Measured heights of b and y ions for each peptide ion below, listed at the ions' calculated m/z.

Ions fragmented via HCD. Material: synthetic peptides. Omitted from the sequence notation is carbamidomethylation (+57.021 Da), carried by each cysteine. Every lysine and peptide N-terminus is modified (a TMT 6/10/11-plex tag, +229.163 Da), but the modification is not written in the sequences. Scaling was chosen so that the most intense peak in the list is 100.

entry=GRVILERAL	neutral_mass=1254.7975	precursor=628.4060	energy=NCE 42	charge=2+
# mz;Int.;assignment
132.102;38;y1
203.139;29;y2
287.192;18;b1
328.226;11;b4++
359.240;82;y3
384.768;22;b5++
443.293;38;b2
449.290;47;b6++
527.340;100;b7++
562.859;29;b8++
601.367;18;y5
655.445;24;b4
714.451;42;y6
768.529;13;b5
813.519;58;y7
897.572;73;b6

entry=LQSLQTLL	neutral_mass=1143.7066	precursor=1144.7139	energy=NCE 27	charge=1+
# mz;Int.;assignment
343.254;43;b1
471.313;68;b2
558.345;46;b3
671.429;91;b4
799.488;100;b5
900.535;65;b6
1013.619;47;b7

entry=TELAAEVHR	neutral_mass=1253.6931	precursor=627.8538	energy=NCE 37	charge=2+
# mz;Int.;assignment
175.119;100;y1
312.178;10;y2
331.218;12;b1
411.246;17;y3
460.260;28;b2
540.289;4;y4
573.345;21;b3
611.326;4;y5

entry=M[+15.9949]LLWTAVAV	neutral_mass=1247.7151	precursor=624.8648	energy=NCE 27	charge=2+
# mz;Int.;assignment
189.123;41;y2
288.192;9;y3
603.374;25;b3
789.453;14;b4
890.501;20;b5
961.538;100;b6
1060.606;21;b7
1131.643;5;b8

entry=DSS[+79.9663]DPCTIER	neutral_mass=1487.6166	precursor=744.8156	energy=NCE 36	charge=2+
# mz;Int.;assignment
175.119;32;y1
304.162;4;y2
345.197;19;b1
417.246;2;y3
432.229;4;b2
518.293;3;y4
714.254;6;b4
775.377;100;y6
890.404;2;y7

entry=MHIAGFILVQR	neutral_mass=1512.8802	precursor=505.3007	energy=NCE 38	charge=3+
# mz;Int.;assignment
175.119;11;y1
249.638;15;b2++
303.178;5;y2
306.180;8;b3++
341.699;8;b4++
361.211;29;b1
370.210;18;b5++
402.246;13;y3
443.744;3;b6++
498.270;100;b2
515.330;32;y4
611.354;6;b3
628.414;15;y5
682.391;3;b4
739.412;9;b5
775.482;5;y6
832.504;24;y7
886.481;4;b6
903.541;20;y8

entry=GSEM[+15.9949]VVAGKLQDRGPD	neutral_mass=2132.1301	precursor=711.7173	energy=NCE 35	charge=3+
# mz;Int.;assignment
231.098;20;y2
444.220;100;y4
503.266;40;b3
643.357;20;y10++
650.302;20;b4
667.381;20;b9++
692.891;20;y11++
742.425;20;y12++
845.466;20;b12++

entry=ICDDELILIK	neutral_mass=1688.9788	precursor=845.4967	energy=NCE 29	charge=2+
# mz;Int.;assignment
343.254;25;b1
376.276;100;y1
489.360;21;y2
602.444;55;y3
618.312;73;b3
715.528;20;y4
733.339;58;b4
957.655;57;y6
975.465;30;b6
1072.682;60;y7
1088.550;65;b7
1201.634;67;b8
1314.718;62;b9
1347.739;23;y9